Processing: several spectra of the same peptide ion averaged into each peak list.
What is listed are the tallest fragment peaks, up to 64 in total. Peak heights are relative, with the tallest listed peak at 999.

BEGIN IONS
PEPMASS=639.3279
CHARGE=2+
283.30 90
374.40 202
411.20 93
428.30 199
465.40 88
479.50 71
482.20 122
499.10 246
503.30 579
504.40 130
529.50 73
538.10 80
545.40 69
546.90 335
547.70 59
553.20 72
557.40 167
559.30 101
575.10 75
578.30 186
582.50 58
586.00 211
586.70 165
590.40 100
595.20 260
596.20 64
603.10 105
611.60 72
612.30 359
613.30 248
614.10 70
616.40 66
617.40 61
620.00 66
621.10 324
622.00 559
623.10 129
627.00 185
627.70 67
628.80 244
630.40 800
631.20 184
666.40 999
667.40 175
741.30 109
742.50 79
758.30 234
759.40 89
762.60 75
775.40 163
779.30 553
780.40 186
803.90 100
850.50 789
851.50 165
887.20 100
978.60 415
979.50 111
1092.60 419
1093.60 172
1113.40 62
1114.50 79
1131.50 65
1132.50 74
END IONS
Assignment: NANQALYENLK
P(correct): 99%
Modifications: none | Formula: C55H88N16O19 | Calculated mass: 1276.6412 Da | Matched intensity: 59% | Protein: Myosin type-2 heavy chain 1 (myo2, Q9USI6) | Residues: 1408-1418 | Protein's organism: Schizosaccharomyces pombe | Stretches of unproven order: N9-L10
Matched peaks: 666.40 [y(5)], 630.40 [precursor-H2O++], 850.50 [y(7)], 503.30 [y(4)], 779.30 [y(6)], 1092.60 [y(9)], 978.60 [y(8)], 612.30 [b(6)], 546.90 [y(9)++], 758.30 [b(7)-NH3], 374.40 [y(3)], 428.30 [b(4)], 780.40 [y(6) 13C], 667.40 [y(5) 13C], 1093.60 [y(9) 13C], 851.50 [y(7) 13C], 775.40 [b(7)], 504.40 [y(4) 13C], 482.20 [b(5)-NH3], 979.50 [y(8) 13C], 411.20 [b(4)-NH3], 759.40 [b(7)-NH3 13C], 1114.50 [b(10)-NH3], 1131.50 [b(10)], 582.50 [y(10)++]

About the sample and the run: Origin (species): Schizosaccharomyces pombe. MS2 fragmentation method: CID. The fragment scans are low resolution (about ±0.5 m/z).